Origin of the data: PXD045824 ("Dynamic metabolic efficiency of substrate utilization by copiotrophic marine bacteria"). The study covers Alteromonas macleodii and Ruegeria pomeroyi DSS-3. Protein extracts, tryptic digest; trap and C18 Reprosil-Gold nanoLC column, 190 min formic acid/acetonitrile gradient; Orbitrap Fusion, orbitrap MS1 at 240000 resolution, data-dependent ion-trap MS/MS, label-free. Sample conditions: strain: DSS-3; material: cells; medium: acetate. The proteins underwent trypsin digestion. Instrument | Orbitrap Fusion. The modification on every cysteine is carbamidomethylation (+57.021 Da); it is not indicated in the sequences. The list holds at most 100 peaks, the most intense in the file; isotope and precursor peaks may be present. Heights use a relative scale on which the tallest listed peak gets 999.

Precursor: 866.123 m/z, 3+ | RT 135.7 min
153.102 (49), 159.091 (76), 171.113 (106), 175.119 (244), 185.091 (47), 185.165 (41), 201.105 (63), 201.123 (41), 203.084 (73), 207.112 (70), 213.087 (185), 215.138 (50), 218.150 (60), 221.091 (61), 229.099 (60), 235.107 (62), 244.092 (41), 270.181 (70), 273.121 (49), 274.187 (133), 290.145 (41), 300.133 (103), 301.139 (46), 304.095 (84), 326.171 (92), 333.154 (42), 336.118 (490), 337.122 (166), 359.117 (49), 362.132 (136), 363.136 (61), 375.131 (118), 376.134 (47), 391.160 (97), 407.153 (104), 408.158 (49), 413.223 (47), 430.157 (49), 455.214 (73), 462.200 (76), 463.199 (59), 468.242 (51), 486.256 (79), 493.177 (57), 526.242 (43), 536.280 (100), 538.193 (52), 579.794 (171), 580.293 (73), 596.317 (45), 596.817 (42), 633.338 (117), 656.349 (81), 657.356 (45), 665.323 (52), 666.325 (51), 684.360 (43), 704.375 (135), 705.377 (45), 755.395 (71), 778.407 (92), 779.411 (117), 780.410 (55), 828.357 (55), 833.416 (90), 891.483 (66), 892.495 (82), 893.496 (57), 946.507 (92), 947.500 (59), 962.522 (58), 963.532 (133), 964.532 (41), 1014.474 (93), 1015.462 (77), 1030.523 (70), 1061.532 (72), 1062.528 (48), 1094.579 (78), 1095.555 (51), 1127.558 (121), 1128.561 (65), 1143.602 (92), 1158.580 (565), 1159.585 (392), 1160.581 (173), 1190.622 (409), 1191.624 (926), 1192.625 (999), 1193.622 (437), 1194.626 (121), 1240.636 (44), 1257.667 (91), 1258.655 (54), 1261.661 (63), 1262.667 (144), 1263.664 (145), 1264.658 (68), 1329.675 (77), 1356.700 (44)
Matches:
* GIVSEVAGDADILVVPDLEAGNMIAK, firm
Elemental formula: C113H190N28O39S
Matched intensity: 27%
Bond coverage: 13 of 25
Protein: MaoC family protein/phosphate acetyl/butaryl transferase (SPO0115, Q5LWR7)
Neutral mass: 2595.347 Da
Stretches of unproven order: G1-I2, S4-E5, V6-D11, G21-I24, A25-K26
Ion assignments:
218.150,y2
633.338,y6
704.375,y7
833.416,y8
946.507,y9
1061.532,y10
1158.580,y11
579.794,y11^2+
1356.700,y13
171.113,b2
270.181,b3
486.256,b5
1014.474,b11
1127.558,b12
1240.636,b13
201.123,y2-NH3
1261.661,y25-NH3^2+
153.102,b2-H2O
468.242,b5-H2O
244.092,int AGD
326.171,int PDL
359.117,int GDAD
455.214,int PDLE
580.293,y11^2+ isotope
705.377,y7 isotope
1062.528,y10 isotope
1128.561,b12 isotope
1159.585,y11 isotope
1160.581,y11 2nd isotope